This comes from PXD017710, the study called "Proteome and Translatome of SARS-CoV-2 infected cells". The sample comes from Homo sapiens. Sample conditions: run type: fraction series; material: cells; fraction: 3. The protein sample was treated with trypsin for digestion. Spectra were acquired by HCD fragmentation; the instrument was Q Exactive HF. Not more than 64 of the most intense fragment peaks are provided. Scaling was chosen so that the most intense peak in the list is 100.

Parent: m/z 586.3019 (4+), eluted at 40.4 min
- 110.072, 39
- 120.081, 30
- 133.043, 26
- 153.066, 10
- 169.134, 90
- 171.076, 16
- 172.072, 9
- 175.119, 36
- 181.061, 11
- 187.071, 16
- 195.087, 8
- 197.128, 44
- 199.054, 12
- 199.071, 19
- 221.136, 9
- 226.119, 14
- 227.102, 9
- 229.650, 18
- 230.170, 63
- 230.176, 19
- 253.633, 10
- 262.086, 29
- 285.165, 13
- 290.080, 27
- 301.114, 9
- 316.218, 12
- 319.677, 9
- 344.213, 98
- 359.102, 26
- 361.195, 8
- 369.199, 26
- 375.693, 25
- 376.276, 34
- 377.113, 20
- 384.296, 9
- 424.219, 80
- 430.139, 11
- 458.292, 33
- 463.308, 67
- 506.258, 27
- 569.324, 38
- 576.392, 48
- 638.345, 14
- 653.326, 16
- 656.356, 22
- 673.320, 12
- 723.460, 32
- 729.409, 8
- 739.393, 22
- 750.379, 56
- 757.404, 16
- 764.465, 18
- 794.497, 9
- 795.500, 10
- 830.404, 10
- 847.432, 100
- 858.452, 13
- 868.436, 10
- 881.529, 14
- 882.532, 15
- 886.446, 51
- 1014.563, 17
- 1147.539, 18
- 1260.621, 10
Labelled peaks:
175.119	y(1) +R
369.199	y(3) +GH
506.258	y(4) +H
253.633	y(4)^2+
653.326	y(5) +F
750.379	y(6) +P
375.693	y(6)^2+
847.432	y(7) +P
424.219	y(7)^2+
1147.539	y(11)
1260.621	y(12) +L
344.213	b(1) +[TMT6plex]-N
569.324	b(3) +PQ
656.356	b(4) +S
757.404	b(5) +T
886.446	b(6) +E
830.404	y(7)-17
638.345	b(4)-18
739.393	b(5)-18
868.436	b(6)-18
316.218	a(1)
729.409	a(5)
858.452	a(6)
169.134	int(PV-28)
172.072	int(GGG)
187.071	int(GE)
195.087	int(HG)
197.128	int(PV)
226.119	int(PQ)
227.102	int(EP)
301.114	int(GGGE)
673.320	int(PPFHGH)
110.072	immonium H
120.081	immonium F
230.170	intact tag
Candidates, best first:
* [TMT6plex]-NPQSTEPVLGGGEPPFHGHR	0.99
PTMs: a TMT 6/10/11-plex tag on the N-terminus
Elemental formula: C100[13C]4H157N30[15N]O31
Monoisotopic mass: 2341.1766 Da
Precursor mass error: +0.8 ppm
Matched intensity: 64%
Bond coverage: 13 of 19
Source protein: Haloacid dehalogenase-like hydrolase domain-containing 5 (HDHD5, Q9BXW7)
Protein positions: 370-389
Organism: Homo sapiens
Neutral mass: 2341.178 Da